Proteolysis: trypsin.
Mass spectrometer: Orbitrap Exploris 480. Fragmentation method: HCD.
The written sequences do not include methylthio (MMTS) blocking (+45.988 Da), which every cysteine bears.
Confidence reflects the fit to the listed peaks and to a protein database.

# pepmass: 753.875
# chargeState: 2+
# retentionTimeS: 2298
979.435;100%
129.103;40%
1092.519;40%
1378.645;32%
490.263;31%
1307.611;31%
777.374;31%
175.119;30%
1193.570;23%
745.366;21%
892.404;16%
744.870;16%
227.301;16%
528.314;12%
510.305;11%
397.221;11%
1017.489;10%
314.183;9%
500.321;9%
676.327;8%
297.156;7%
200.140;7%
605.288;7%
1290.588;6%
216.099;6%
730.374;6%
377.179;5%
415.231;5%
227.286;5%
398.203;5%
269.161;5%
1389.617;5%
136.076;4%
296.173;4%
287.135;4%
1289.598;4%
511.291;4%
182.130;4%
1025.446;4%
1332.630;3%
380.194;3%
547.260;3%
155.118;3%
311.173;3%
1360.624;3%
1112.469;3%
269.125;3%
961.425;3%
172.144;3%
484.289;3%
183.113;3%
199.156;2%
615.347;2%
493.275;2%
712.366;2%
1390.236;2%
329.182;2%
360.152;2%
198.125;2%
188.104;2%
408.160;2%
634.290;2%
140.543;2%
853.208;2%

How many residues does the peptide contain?
Length: 14 residues.

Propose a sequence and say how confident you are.
KANTISDTADISDR
Est. probability: 99%
Close rivals: n/a

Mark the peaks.
175.119 → y1
377.179 → y3
490.263 → y4
605.288 → y5
676.327 → y6
777.374 → y7
892.404 → y8
979.435 → y9
1092.519 → y10
1193.570 → y11
1307.611 → y12
1378.645 → y13
200.140 → b2
314.183 → b3
415.231 → b4
528.314 → b5
615.347 → b6
730.374 → b7
1017.489 → b10
1332.630 → b13
360.152 → y3-NH3
961.425 → y9-H2O
1289.598 → y12-H2O
1290.588 → y12-NH3
1360.624 → y13-H2O
182.130 → b2-H2O
183.113 → b2-NH3
296.173 → b3-H2O
297.156 → b3-NH3
397.221 → b4-H2O
398.203 → b4-NH3
510.305 → b5-H2O
511.291 → b5-NH3
712.366 → b7-H2O
172.144 → a2
500.321 → a5
744.870 → precursor-H2O++
745.366 → precursor-NH3++
188.104 → int. NT-CO
216.099 → int. NT
269.125 → int. ANT-H2O
287.135 → int. ANT
311.173 → int. NTI-H2O
329.182 → int. NTI

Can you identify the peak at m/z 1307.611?
m/z 1307.611 is labelled y12, which refers to the last 12 residues (NTISDTADISDR), charge 1+.

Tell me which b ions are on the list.
b2, b3, b4, b5, b6, b7, b10 and b13.

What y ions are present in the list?
y1, y3, y4, y5, y6, y7, y8, y9, y10, y11, y12 and y13.

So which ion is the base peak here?
m/z 979.435 is identified as y9, representing the last 9 residues (SDTADISDR), charge 1+.